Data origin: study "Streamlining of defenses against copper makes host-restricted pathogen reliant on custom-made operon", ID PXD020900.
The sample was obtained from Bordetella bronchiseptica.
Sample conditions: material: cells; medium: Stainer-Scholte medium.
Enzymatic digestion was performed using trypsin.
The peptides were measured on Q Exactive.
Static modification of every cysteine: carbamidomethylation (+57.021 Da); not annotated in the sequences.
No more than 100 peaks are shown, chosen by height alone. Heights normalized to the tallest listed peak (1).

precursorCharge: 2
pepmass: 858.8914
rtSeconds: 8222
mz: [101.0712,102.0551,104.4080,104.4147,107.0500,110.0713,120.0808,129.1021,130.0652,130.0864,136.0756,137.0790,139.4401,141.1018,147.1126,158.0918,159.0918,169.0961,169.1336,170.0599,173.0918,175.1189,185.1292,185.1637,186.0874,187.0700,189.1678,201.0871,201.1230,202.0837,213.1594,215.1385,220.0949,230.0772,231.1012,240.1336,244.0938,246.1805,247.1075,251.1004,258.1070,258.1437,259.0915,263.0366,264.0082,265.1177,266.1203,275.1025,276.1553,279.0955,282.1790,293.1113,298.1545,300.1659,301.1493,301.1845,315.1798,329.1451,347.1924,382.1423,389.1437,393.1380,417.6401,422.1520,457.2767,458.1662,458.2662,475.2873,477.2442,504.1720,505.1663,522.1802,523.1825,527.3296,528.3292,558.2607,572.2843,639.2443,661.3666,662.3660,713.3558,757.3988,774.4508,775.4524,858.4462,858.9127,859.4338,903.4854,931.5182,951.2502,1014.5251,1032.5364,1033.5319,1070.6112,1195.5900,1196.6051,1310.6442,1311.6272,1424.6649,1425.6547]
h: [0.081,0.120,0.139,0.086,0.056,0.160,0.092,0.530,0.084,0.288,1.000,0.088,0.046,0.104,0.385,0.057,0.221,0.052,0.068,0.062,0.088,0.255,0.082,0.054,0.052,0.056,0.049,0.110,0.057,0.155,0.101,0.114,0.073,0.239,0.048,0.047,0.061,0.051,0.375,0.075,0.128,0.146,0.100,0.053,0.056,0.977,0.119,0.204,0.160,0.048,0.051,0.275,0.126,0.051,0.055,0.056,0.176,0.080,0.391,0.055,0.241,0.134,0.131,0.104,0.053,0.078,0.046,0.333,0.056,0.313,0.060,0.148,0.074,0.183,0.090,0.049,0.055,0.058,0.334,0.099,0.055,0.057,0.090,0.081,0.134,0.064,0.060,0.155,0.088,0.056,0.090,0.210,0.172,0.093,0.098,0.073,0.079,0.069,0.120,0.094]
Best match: EYNDYEEIWKAEK, almost certain
Mods: none
Molecular formula: C78H109N17O27
Theoretical neutral mass: 1715.7679 Da
Share of listed intensity explained: 61%
Cleavages seen: 10 of 12
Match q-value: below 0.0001
Protein: Chaperone protein ClpB (clpB, Q7WHB6)
Location: 453-465
Observed mass: 1715.768 Da
Stretches of unproven order: E1-Y2, N3-D4
Assigned peaks: 102.0551 [a1+], 129.1021 [y1-H2O+], 130.0864 [y1-NH3+], 136.0756 [Imm-Y], 137.0790 [Imm-Y M+1], 147.1126 [y1+], 159.0918 [Imm-W], 202.0837 [internal ND-CO], 230.0772 [internal ND], 251.1004 [internal DY-CO], 258.1437 [y2-H2O+], 259.0915 [internal EE], 265.1177 [a2+], 266.1203 [a2+ M+1], 275.1025 [b2-H2O+], 276.1553 [y2+], 279.0955 [internal DY], 293.1113 [b2+], 315.1798 [internal WK], 347.1924 [y3+], 389.1437 [b3-H2O+], 393.1380 [internal YND], 457.2767 [y4-H2O+], 475.2873 [y4+], 504.1720 [b4-H2O+], 522.1802 [b4+], 523.1825 [b4+ M+1], 661.3666 [y5+], 662.3660 [y5+ M+1], 774.4508 [y6+], 775.4524 [y6+ M+1], 903.4854 [y7+], 1014.5251 [y8-H2O+], 1032.5364 [y8+], 1033.5319 [y8+ M+1], 1195.5900 [y9+], 1424.6649 [y11+]
Probably co-isolated: AEGAMDAGNMLKPALAR/2 at m/z 858.43, with 175.1189 [y1+], 201.0871 [b2+], 258.1070 [b3+], 329.1451 [b4+], 527.3296 [y5+], 1070.6112 [y10+]